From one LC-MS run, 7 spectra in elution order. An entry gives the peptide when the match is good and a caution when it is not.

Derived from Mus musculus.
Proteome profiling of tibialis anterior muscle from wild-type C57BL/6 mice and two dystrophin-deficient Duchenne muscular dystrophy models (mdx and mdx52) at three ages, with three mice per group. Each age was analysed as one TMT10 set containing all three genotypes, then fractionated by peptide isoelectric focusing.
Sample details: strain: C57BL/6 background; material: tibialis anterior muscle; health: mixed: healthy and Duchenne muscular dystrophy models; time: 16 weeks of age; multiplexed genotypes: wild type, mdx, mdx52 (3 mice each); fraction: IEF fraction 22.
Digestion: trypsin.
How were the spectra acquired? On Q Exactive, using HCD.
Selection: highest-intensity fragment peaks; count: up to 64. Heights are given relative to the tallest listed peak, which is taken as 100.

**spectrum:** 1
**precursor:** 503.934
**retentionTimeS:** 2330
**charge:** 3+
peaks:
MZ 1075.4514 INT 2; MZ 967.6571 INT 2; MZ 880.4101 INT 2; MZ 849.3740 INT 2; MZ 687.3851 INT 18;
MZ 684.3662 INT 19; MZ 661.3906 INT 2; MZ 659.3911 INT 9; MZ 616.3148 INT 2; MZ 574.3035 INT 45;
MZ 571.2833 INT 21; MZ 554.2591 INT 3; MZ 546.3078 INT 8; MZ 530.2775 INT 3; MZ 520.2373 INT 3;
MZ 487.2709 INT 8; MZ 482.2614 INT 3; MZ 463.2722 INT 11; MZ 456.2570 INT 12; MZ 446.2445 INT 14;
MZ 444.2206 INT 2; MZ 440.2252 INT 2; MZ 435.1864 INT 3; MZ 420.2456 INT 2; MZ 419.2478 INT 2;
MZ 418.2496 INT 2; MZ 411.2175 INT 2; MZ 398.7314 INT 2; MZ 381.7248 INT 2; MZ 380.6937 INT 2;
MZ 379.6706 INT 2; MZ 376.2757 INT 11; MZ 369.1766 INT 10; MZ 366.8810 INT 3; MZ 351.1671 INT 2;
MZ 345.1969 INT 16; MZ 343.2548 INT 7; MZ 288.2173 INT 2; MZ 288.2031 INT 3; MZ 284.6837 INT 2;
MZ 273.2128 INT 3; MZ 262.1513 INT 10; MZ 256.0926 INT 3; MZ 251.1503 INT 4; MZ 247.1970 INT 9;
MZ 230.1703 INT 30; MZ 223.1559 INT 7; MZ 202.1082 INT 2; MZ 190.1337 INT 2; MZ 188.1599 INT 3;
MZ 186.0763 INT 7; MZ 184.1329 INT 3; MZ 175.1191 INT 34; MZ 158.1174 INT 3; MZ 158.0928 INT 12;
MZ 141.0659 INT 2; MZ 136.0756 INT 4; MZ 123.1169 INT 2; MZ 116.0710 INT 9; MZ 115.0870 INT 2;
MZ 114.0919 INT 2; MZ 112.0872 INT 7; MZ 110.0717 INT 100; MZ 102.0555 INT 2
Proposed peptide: unknown

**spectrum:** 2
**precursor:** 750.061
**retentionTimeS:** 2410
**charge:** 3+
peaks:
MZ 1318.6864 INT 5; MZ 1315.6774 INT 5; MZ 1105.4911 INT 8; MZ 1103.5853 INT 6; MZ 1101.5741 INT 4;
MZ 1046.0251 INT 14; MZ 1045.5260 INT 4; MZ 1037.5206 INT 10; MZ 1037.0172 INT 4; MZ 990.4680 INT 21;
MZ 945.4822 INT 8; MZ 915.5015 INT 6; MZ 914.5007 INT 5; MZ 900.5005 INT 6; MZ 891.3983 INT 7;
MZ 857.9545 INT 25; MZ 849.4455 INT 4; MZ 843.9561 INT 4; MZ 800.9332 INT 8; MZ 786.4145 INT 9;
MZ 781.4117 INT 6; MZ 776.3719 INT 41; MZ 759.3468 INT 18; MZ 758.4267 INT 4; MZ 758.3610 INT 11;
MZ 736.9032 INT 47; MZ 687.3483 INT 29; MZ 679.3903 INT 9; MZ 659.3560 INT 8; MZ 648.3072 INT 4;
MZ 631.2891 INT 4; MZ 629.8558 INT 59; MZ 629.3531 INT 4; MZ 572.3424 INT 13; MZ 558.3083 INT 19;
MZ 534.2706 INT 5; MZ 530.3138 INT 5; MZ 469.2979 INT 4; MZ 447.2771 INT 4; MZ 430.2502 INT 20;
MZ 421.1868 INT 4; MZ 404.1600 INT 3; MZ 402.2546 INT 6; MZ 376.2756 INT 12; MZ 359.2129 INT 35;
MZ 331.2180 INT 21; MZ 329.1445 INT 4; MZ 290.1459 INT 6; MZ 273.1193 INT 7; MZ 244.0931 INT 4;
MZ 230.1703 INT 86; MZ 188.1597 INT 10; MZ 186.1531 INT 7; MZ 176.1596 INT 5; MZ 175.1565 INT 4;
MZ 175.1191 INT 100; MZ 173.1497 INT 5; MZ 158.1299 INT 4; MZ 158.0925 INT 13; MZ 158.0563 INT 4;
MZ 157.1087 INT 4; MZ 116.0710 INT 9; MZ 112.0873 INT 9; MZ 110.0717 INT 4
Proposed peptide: (tmt)-EAQEVK(tmt)DVDQNLMDR
Certainty: 0.99
Calculated mass: 2247.1571 Da; Explained intensity: 84%; Source protein: Laminin subunit gamma-1 (Lamc1, P02468); Protein positions: 1086-1100; Protein's organism: Mus musculus; Order not fixed by the main ion series: none
Peak identities:
ion	m/z
y1	175.1191
y2	290.1459
y3	421.1868
y4	534.2706
y5	648.3072
y6	776.3719
y7	891.3983
y8	990.4680
y9	1105.4911
y11(2+)	781.4117
y14(2+)	945.4822
b1	359.2129
b2	430.2502
b3	558.3083
b4	687.3483
b5	786.4145
b6(2+)	572.3424
b7(2+)	629.8558
b8(2+)	679.3903
b9(2+)	736.9032
b10(2+)	800.9332
b11(2+)	857.9545
b12(2+)	914.5007
b14(2+)	1037.5206
y1-H2O	157.1087
y1-NH3	158.0925
y2-NH3	273.1193
y3-NH3	404.1600
y5-NH3	631.2891
y6-H2O	758.3610
y6-NH3	759.3468
b11-NH3(2+)	849.4455
a1	331.2180
a2	402.2546
a3	530.3138
a4	659.3560
a5	758.4267
internal DQ	244.0931
internal AQE	329.1445
imm. R-NH3	112.0873
tag ion	230.1703

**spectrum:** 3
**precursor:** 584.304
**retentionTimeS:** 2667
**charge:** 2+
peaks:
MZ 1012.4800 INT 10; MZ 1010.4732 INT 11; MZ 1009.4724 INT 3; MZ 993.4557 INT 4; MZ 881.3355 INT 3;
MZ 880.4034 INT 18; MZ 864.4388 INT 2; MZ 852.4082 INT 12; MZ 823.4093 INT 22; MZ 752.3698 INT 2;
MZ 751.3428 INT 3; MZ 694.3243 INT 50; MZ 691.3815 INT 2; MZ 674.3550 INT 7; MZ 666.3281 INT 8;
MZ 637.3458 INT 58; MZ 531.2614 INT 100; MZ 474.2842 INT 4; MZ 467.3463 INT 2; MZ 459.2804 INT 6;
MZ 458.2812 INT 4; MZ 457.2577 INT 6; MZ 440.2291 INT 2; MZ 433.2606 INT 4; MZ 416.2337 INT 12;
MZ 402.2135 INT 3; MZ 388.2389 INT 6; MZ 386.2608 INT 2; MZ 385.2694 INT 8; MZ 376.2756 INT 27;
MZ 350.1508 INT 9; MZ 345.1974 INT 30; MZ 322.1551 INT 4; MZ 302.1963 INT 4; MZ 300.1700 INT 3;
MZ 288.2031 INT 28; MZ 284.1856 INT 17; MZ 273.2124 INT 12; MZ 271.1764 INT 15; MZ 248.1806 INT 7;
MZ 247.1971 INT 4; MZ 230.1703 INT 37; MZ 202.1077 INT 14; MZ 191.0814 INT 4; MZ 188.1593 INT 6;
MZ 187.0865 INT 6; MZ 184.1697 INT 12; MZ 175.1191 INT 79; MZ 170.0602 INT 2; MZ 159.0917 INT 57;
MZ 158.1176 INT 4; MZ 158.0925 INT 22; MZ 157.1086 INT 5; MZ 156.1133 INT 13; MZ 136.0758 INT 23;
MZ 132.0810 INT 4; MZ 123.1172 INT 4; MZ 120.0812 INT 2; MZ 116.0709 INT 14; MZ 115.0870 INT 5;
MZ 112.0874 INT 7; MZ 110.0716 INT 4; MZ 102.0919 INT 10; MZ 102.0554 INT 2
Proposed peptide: (tmt)-DADYWLR
Certainty: 0.99
Calculated mass: 1166.5923 Da; Explained intensity: 71%; Source protein: Phosphatidylinositol 4-kinase type 2-alpha (Pi4k2a, Q2TBE6); Protein positions: 269-275; Protein's organism: Mus musculus; Order not fixed by the main ion series: none
Peak identities:
ion	m/z
y1	175.1191
y2	288.2031
y3	474.2842
y4	637.3458
y5	752.3698
y6	823.4093
b1	345.1974
b2	416.2337
b3	531.2614
b4	694.3243
b5	880.4034
y1-H2O	157.1086
y1-NH3	158.0925
y2-NH3	271.1764
y3-NH3	457.2577
a2	388.2389
a4	666.3281
a5	852.4082
internal WL	300.1700
internal YW-CO	322.1551
internal YW	350.1508
imm. R-NH3	112.0874
imm. Y	136.0758
imm. W	159.0917
tag ion	230.1703

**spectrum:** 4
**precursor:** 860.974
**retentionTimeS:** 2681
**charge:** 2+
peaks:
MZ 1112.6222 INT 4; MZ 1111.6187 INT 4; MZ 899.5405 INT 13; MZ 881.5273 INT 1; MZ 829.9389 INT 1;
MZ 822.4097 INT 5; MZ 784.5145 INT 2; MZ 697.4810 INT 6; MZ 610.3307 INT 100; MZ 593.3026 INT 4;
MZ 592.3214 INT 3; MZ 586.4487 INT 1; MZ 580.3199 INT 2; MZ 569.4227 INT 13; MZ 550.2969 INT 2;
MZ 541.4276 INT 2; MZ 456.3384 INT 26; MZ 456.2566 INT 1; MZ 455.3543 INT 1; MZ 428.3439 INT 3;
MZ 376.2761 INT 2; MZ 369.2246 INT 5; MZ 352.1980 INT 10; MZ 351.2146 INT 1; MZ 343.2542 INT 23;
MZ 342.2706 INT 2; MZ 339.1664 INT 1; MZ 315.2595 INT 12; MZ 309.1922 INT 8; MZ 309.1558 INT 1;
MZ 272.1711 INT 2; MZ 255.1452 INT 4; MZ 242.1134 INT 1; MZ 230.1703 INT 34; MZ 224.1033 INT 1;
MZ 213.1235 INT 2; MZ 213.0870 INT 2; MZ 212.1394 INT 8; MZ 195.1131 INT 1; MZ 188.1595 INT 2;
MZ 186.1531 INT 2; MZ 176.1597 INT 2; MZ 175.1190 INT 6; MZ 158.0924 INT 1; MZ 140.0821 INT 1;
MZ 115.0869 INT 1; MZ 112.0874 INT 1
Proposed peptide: (tmt)-ILIQSDPDPGSPPR
Certainty: 0.99
Calculated mass: 1719.9358 Da; Explained intensity: 89%; Order not fixed by the main ion series: P7-D8, P9-G10
Peak identities:
ion	m/z
y1	175.1190
y2	272.1711
y3	369.2246
y4	456.2566
y6	610.3307
y8	822.4097
b1	343.2542
b2	456.3384
b3	569.4227
b4	697.4810
b5	784.5145
b6	899.5405
b8	1111.6187
y1-NH3	158.0924
y2-NH3	255.1452
y3-H2O	351.2146
y3-NH3	352.1980
y6-H2O	592.3214
y6-NH3	593.3026
b6-H2O	881.5273
a1	315.2595
a2	428.3439
a3	541.4276
internal PP	195.1131
internal DP	213.0870
internal PGS-H2O	224.1033
internal PGS	242.1134
internal PGSP	339.1664
imm. R-NH3	112.0874
tag ion	230.1703
b8 M+1	1112.6222

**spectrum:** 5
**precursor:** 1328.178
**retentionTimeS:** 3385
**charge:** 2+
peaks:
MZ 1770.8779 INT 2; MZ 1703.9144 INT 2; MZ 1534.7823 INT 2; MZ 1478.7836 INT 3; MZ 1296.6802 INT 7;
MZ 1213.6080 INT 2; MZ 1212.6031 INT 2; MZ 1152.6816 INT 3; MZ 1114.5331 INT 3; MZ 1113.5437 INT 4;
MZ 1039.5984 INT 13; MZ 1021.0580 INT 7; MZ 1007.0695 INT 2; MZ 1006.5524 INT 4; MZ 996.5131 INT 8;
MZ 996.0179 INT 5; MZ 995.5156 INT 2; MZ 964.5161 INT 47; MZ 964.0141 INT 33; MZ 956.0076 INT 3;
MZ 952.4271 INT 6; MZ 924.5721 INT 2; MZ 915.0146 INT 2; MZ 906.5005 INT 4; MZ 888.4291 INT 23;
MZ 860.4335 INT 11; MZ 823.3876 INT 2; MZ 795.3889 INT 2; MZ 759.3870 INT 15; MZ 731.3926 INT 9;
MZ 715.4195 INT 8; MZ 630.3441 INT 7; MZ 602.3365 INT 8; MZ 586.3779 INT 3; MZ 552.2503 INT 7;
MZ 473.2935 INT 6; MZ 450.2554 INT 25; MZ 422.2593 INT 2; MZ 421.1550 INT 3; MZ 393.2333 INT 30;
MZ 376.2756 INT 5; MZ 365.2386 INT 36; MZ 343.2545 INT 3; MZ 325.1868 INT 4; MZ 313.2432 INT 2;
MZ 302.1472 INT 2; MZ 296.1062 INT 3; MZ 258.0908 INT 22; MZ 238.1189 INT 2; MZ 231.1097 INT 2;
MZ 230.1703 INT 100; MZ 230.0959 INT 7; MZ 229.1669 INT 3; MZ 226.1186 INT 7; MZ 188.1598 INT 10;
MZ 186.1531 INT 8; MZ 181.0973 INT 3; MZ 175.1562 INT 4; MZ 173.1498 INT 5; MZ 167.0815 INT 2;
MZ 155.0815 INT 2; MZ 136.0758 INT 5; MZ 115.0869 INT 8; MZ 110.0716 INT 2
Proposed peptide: (tmt)-YGPM(ox)EEPQVIEK(tmt)DLPC(cam)YL
Certainty: 0.90
Calculated mass: 2654.3378 Da; Explained intensity: 56%; Source protein: Phospholipid hydroperoxide glutathione peroxidase GPX4 (Gpx4, O70325); Protein positions: 180-197; Protein's organism: Mus musculus; Order not fixed by the main ion series: P3-E5, P7-D13, P15-L18
Peak identities:
ion	m/z
y4	552.2503
y12	1703.9144
b1	393.2333
b2	450.2554
b5	823.3876
b6	952.4271
b13(2+)	996.0179
y10-NH3(2+)	731.3926
b4-CH4SO	630.3441
b5-CH4SO	759.3870
b6-CH4SO	888.4291
b8-CH4SO	1113.5437
b9-CH4SO	1212.6031
a1	365.2386
a2	422.2593
a5	795.3889
internal PQV	325.1868
internal PC(cam)Y	421.1550
internal K(tmt)DL	586.3779
internal EK(tmt)D	602.3365
internal IEK(tmt)D	715.4195
internal PQVIEK(tmt)	924.5721
imm. Y	136.0758
tag ion	230.1703
b13(2+) M+1	996.5131
b9-CH4SO M+1	1213.6080

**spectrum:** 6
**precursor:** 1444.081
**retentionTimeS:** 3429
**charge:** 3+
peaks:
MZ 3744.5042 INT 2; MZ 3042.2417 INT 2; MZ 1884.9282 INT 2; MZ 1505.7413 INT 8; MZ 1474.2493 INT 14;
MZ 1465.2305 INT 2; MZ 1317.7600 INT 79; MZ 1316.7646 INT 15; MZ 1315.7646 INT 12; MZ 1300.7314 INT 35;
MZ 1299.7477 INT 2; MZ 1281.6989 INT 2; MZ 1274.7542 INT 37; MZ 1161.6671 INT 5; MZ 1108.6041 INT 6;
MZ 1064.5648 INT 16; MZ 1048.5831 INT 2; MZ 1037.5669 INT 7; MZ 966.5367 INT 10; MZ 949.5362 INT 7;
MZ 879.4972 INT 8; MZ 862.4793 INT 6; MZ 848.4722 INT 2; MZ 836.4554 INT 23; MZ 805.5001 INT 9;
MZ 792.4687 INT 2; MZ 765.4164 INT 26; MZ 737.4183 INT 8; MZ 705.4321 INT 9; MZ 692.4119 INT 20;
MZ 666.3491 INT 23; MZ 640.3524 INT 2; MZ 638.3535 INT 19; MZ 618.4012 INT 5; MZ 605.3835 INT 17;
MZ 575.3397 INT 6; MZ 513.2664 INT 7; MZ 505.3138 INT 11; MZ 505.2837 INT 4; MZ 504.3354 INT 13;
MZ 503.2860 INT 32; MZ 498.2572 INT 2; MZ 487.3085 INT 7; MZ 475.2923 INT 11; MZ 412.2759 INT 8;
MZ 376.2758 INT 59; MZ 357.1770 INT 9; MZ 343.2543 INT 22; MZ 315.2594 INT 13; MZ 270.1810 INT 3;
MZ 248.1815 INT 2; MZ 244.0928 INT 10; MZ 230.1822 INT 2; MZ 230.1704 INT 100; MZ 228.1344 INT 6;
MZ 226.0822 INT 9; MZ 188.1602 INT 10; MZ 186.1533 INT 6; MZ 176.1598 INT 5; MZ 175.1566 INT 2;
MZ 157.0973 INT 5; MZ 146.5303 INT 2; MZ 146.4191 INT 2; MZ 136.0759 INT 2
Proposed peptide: unassigned

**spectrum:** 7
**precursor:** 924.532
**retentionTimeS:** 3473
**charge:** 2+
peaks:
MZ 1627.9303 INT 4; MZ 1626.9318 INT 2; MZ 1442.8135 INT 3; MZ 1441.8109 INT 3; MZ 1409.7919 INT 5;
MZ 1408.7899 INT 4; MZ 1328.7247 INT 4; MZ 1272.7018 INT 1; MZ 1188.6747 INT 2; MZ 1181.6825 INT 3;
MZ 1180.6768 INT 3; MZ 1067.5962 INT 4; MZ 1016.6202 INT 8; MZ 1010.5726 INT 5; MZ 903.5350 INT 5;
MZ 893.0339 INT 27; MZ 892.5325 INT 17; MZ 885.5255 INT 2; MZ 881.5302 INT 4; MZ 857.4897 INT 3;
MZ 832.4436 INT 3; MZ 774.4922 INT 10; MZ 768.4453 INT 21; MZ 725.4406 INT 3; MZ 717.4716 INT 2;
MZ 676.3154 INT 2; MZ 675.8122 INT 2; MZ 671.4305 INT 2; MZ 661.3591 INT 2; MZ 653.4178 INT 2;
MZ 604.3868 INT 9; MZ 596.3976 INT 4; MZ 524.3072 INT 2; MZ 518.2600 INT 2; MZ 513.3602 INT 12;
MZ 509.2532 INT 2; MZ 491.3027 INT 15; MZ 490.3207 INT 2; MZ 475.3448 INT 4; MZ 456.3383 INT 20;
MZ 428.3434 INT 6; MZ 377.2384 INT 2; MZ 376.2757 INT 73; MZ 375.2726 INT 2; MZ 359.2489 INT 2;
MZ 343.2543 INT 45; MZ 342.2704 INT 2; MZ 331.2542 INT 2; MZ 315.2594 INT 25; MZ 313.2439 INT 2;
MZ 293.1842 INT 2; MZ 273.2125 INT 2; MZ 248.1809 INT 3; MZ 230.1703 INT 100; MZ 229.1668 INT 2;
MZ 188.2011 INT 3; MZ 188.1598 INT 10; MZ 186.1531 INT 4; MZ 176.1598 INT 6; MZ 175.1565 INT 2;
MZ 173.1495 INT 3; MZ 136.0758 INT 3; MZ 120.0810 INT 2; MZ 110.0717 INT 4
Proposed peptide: (tmt)-LLGM(ox)GDIEGLIDK(tmt)
Certainty: 0.99
Calculated mass: 1847.0480 Da; Explained intensity: 84%; Order not fixed by the main ion series: G5-D6
Peak identities:
ion	m/z
y1	376.2757
y2	491.3027
y3	604.3868
y4	717.4716
y5	774.4922
y6	903.5350
y7	1016.6202
y9	1188.6747
b1	343.2543
b2	456.3383
b3	513.3602
b6	832.4436
y1-NH3	359.2489
y6-H2O	885.5255
y11-CH4SO	1328.7247
y12-CH4SO	1441.8109
b4-CH4SO	596.3976
b5-CH4SO	653.4178
b6-CH4SO	768.4453
b7-CH4SO	881.5302
b8-CH4SO	1010.5726
b9-CH4SO	1067.5962
b10-CH4SO	1180.6768
b12-CH4SO	1408.7899
a1	315.2594
a2	428.3434
parent-CH4SO(2+)	892.5325
tag ion	230.1703
parent-CH4SO(2+) M+1	893.0339
b10-CH4SO M+1	1181.6825
b12-CH4SO M+1	1409.7919
y12-CH4SO M+1	1442.8135